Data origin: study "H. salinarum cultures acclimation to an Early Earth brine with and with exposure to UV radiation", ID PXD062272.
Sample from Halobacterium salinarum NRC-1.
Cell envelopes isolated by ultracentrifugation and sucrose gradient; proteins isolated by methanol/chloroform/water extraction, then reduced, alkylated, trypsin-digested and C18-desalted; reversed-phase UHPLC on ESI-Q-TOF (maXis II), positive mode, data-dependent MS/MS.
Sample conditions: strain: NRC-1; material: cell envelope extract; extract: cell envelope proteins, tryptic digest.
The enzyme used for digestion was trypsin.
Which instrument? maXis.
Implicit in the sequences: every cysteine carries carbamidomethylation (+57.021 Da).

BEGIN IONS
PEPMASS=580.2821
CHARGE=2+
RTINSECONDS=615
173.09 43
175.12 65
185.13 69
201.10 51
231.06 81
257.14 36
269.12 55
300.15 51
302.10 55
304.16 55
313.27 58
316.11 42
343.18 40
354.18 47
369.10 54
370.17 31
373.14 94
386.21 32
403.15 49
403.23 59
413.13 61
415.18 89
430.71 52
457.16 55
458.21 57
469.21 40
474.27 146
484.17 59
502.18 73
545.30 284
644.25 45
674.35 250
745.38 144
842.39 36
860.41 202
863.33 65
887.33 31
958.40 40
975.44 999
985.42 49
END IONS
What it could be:
- AIDDAEAAVER, probability 0.99
Chemical formula: C47H78N14O20
From protein: Uncharacterized protein (VNG_1934H, Q9HNV1)
Species: Halobacterium salinarum
Neutral mass: 1158.550 Da
Residues the ladder does not order: A1-I2
Marked peaks:
m/z 175.12: y1
m/z 304.16: y2
m/z 403.23: y3
m/z 474.27: y4
m/z 545.30: y5
m/z 674.35: y6
m/z 745.38: y7
m/z 860.41: y8
m/z 430.71: y8²⁺
m/z 975.44: y9
m/z 185.13: b2
m/z 300.15: b3
m/z 415.18: b4
m/z 386.21: y3-NH3
m/z 842.39: y8-H2O
m/z 958.40: y9-NH3
m/z 231.06: int DD
m/z 302.10: int DDA
m/z 316.11: int DAE